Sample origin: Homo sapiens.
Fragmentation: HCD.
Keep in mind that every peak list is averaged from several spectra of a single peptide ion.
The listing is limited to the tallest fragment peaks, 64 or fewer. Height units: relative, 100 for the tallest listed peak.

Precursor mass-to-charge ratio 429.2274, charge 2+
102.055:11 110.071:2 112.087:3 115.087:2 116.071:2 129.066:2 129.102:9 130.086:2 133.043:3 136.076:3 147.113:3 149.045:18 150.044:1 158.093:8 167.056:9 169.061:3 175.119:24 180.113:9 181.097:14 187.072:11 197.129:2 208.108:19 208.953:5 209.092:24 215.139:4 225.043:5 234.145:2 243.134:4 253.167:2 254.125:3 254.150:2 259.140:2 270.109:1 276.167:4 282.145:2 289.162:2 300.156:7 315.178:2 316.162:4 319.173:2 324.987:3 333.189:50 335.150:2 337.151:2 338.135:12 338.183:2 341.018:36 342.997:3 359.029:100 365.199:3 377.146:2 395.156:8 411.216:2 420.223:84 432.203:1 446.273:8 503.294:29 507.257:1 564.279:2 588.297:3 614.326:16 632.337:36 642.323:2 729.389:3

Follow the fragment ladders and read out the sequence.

The precursor ion at m/z 429.2274 carries charge 2+, so its neutral mass is 856.440 Da.

y-ion series, C-terminus onward, starting at 19.018 (water plus a proton):
y1 175.119: +156.101 = R
y2 276.167: +101.048 = T
y3 333.189: +57.022 = G
y4 446.273: +113.084 = L/I
y5 503.294: +57.021 = G
y6 632.337: +129.043 = E
y7 729.389: +97.052 = P
Remaining mass between the last y ion and MH+: 128.06 = Q

Peptide matched to the spectrum: QPEGLGTR, computed mass 856.440 Da. The masses do not tell L from I, so that choice is not read from the ladders.

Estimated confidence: near certain
Fragment annotation: {"175.119": "y1", "276.167": "y2", "333.189": "y3", "446.273": "y4", "503.294": "y5", "632.337": "y6", "729.389": "y7", "365.199": "y7++", "158.093": "y1-NH3", "259.140": "y2-NH3", "315.178": "y3-H2O", "316.162": "y3-NH3", "614.326": "y6-H2O", "208.108": "b2-H2O", "209.092": "b2-NH3", "337.151": "b3-H2O", "338.135": "b3-NH3", "395.156": "b4-NH3", "507.257": "b5-H2O", "564.279": "b6-H2O", "420.223": "prec-H2O++", "169.061": "EG-H2O internal", "187.072": "EG internal", "282.145": "EGL-H2O internal", "300.156": "EGL internal", "102.055": "immonium E", "112.087": "immonium R-NH3"}